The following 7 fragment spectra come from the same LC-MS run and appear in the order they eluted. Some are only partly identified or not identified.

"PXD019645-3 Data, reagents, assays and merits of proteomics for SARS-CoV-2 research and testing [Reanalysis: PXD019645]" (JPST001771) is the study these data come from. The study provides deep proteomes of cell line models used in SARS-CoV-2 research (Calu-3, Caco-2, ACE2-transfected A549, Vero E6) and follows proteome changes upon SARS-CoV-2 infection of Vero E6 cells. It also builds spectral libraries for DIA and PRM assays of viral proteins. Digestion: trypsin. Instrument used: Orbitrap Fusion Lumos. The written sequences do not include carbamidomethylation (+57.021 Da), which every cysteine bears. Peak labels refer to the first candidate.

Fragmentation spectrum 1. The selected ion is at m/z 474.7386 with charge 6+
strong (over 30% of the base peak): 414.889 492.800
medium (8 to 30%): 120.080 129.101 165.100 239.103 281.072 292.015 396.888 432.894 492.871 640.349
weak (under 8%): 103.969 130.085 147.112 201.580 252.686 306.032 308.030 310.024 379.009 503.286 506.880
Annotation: no ion series assigned
Proposed sequence: none found

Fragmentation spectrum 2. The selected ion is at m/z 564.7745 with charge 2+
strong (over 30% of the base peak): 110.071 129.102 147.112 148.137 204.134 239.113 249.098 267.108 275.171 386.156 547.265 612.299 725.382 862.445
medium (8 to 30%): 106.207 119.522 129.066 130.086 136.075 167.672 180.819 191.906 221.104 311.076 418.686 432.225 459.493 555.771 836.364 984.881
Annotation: no ion series assigned
Proposed sequence: not identified

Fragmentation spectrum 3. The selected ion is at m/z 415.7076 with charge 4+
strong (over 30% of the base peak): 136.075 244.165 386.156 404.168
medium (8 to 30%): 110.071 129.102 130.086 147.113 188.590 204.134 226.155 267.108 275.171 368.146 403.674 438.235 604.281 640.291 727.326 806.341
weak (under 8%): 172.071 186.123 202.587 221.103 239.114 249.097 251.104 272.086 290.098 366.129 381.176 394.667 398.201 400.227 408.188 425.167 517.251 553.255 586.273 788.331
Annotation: no ion series assigned
Proposed sequence: unidentified

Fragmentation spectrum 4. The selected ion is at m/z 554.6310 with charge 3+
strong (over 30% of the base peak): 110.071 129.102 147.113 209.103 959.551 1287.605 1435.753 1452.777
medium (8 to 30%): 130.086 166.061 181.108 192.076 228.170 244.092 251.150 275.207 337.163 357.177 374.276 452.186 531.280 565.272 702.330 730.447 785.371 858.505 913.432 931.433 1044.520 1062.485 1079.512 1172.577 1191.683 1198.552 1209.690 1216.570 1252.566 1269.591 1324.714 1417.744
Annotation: no ion series assigned
Proposed sequence: unknown

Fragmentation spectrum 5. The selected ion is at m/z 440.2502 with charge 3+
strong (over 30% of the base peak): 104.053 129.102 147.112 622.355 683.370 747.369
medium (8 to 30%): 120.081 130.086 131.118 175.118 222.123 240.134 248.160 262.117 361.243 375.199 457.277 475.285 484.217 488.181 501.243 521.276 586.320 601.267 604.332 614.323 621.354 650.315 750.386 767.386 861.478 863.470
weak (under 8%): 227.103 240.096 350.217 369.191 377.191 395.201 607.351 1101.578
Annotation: no ion series assigned
Proposed sequence: unidentified

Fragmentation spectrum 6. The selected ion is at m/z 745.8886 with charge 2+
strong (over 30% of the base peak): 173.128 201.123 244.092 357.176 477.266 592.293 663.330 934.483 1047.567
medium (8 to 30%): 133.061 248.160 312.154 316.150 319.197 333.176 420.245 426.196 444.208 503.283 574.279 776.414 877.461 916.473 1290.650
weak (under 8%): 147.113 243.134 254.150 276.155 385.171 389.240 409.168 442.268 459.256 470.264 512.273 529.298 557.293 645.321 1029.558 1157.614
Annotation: no ion series assigned
Proposed sequence: no confident match

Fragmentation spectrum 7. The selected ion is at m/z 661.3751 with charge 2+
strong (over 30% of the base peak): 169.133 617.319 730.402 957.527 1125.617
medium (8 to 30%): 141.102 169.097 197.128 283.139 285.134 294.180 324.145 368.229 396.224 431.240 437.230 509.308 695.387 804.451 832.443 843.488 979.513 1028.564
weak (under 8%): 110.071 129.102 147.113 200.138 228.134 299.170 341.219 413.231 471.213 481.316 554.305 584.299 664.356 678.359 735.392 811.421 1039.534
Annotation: no ion series assigned
Proposed sequence: no reliable match